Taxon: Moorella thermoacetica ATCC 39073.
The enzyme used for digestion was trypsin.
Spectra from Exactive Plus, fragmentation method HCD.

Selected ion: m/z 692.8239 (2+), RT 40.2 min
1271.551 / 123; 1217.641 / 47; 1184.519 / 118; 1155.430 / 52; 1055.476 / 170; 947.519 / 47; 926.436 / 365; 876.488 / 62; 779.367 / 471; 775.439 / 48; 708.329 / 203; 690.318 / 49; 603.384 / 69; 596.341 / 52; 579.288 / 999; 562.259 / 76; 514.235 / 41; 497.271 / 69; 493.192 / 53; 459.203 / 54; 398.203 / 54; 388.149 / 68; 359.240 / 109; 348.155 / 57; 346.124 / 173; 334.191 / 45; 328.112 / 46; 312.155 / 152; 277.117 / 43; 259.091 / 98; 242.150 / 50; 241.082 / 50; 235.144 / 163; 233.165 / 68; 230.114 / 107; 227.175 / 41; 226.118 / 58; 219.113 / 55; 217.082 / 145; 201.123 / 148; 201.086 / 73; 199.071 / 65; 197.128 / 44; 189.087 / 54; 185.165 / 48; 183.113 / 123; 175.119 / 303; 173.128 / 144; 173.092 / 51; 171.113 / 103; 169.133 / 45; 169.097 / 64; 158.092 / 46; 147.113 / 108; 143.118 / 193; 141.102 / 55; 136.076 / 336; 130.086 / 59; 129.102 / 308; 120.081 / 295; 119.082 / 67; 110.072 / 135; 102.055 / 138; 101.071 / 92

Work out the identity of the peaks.
175.119 → y1 +R
579.288 → y5
708.329 → y6 +E
779.367 → y7 +A
926.436 → y8 +F
1055.476 → y9 +E
1184.519 → y10 +E
1271.551 → y11 +S
201.123 → b2 +IS
459.203 → b4 +EE
158.092 → y1-17
562.259 → y5-17
690.318 → y6-18
183.113 → b2-18
312.155 → b3-18
173.128 → a2
173.092 → internal-AE-28
189.087 → internal-SE-28
199.071 → internal-SE-18
201.086 → internal-AE
217.082 → internal-SE
219.113 → internal-FA
241.082 → internal-EE-18
259.091 → internal-EE
277.117 → internal-EF
328.112 → internal-SEE-18
346.124 → internal-SEE
348.155 → internal-EFA
493.192 → internal-SEEF
102.055 → Imm-E
120.081 → Imm-F
136.076 → Imm-Y

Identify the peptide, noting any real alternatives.
* ISEEFAEPGSYR	confident, 99%

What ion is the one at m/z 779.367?
The ion at m/z 779.367 is y7, corresponding to the last 7 residues (AEPGSYR), charge 1+.

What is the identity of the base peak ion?
m/z 579.288 is labelled y5, which refers to the last 5 residues (PGSYR), charge 1+.